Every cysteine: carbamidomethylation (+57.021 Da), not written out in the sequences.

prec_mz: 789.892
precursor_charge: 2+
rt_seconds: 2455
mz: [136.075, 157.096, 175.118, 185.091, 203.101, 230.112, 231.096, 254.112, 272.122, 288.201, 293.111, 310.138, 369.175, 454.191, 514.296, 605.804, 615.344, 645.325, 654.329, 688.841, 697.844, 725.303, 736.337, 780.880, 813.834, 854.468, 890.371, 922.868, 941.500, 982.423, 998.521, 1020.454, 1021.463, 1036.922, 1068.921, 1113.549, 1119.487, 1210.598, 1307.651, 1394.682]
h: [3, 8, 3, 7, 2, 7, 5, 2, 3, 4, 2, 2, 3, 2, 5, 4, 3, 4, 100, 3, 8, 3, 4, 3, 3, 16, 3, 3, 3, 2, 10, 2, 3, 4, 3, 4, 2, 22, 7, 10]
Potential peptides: {"SPSPPDGSPAATPEIR": "99%"}
Chemical formula: C67H107N19O25
Explained intensity: 84%
Backbone bonds with an ion: 11 of 15
Protein's organism: Homo sapiens
Observed mass: 1577.769 Da
Fragment matches: 175.12 [y1], 288.20 [y2], 514.30 [y4], 615.34 [y5], 854.47 [y8], 941.50 [y9], 998.52 [y10], 1113.55 [y11], 1210.60 [y12], 605.80 [y12^2+], 1307.65 [y13], 654.33 [y13^2+], 1394.68 [y14], 697.84 [y14^2+], 185.09 [b2], 272.12 [b3], 369.18 [b4], 725.30 [b8], 645.33 [y13-18^2+], 688.84 [y14-18^2+], 254.11 [b3-18], 157.10 [a2], 780.88 [precursor-18^2+], 310.14 [int(PPD)], 454.19 [int(PPDGS)]

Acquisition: This one is from Homo sapiens. The digesting enzyme was trypsin. Fragment spectra were generated by HCD and measured on Orbitrap Fusion Lumos.